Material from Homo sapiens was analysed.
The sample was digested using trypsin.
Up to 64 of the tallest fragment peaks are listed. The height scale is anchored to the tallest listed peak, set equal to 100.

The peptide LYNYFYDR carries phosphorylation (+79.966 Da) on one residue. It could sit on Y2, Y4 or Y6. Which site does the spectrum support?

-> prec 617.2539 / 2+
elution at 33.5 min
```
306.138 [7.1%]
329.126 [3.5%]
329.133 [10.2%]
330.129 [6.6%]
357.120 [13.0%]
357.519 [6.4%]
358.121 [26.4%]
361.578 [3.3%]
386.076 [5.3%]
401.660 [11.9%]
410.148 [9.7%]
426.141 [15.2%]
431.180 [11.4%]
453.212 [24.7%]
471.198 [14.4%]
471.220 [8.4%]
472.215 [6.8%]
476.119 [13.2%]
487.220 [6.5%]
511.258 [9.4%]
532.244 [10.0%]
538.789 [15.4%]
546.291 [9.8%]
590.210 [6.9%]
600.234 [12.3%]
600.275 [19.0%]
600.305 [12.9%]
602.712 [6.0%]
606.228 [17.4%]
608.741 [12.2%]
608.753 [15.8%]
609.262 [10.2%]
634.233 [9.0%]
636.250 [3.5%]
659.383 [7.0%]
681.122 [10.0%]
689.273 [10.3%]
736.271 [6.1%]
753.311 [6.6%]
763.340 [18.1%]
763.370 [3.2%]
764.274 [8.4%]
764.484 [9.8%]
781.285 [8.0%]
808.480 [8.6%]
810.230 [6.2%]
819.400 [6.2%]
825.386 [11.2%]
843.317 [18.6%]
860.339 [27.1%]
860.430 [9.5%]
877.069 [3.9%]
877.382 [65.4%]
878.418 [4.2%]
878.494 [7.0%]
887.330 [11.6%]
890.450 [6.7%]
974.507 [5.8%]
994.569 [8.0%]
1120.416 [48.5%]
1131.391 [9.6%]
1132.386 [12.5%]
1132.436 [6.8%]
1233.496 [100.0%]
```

The modification resides on Y2; written in full, LY[+79.9663]NYFYDR. The ion evidence from b2 at 357.120, y5 at 763.340 and y6 at 877.382 matches a modified Y2 and not a modification on Y4. Y2 accounts for y3 at 453.212, y4 at 600.275 and y6 at 877.382, which Y6 cannot do.

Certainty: 99%
Explained peaks: {"1233.496": "precursor", "877.382": "y6", "1120.416": "y7", "453.212": "y3", "600.275": "y4", "763.340": "y5", "606.228": "a4", "357.120": "b2", "608.741": "precursor-17^2", "634.233": "b4", "764.274": "b5-17", "781.285": "b5", "329.126": "a2"}